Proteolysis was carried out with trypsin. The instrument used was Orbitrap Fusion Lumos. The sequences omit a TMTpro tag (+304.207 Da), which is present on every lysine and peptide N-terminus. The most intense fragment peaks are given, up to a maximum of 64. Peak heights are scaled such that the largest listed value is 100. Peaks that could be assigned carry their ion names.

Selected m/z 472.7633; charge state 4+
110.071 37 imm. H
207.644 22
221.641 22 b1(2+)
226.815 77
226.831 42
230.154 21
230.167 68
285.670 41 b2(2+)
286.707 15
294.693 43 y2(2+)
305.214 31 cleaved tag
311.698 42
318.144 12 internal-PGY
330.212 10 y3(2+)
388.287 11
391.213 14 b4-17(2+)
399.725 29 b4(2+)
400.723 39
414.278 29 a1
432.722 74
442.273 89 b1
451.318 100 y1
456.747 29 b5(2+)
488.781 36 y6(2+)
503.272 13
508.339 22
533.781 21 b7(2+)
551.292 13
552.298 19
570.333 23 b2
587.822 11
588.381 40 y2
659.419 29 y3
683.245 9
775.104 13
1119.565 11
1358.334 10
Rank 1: HQIDNPGYAHK (99%)
Formula: C72[13C]14H132N20[15N]4O23; Precursor mass error: -0.4 ppm; Bond coverage: 8 of 10; Stretches of unproven order: I3-D4, P6-G7